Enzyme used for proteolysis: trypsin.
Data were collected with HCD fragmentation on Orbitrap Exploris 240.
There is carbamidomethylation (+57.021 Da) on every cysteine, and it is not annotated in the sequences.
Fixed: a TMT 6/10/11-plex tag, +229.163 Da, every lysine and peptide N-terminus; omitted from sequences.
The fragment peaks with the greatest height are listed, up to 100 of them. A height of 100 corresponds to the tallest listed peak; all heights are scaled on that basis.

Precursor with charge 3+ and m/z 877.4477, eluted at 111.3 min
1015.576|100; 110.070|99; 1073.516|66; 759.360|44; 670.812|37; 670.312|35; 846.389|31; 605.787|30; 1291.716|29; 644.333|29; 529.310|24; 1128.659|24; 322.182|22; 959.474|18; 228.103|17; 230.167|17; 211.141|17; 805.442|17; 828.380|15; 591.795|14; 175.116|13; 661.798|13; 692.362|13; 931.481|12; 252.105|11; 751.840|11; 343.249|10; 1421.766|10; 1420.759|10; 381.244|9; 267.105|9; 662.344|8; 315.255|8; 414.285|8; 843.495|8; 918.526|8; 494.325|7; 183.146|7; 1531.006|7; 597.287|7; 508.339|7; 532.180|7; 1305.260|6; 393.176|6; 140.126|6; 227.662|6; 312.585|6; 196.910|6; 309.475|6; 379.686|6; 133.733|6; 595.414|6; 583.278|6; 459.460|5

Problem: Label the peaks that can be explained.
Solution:
110.070,H immonium
175.116,y(1)
183.146,internal-LP-CO
211.141,internal-LP
230.167,tag ion
252.105,internal-NH
267.105,internal-HE
315.255,a(1)
322.182,y(2)
343.249,b(1)
381.244,internal-PILG
414.285,b(2)
494.325,internal-PILGL
529.310,b(3)
605.787,b(9)++
644.333,b(4)
661.798,b(10)-NH3++
670.312,b(10)++
670.812,b(10)++ isotope
692.362,y(6)
751.840,b(11)++
759.360,b(5)
805.442,y(7)
828.380,b(6)-H2O
846.389,b(6)
918.526,y(8)
931.481,a(7)
959.474,b(7)
1015.576,y(9)
1073.516,b(8)
1128.659,y(10)
1291.716,y(11)
1420.759,y(12)
1421.766,y(12) isotope

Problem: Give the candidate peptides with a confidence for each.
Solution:
- IAN[+0.9840]DN[+0.9840]SLNHEYLPILGLAEFR, 99%

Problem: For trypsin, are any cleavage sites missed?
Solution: None present.

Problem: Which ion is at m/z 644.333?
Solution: At m/z 644.333: b(4), corresponding to the first 4 residues (IAND), charge 1+.

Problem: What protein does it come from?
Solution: Aspartate aminotransferase, cytoplasmic (Got1, P05201), residues 61 to 81.

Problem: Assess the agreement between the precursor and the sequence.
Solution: theoretical_mz=877.4603; error=-14.4 ppm.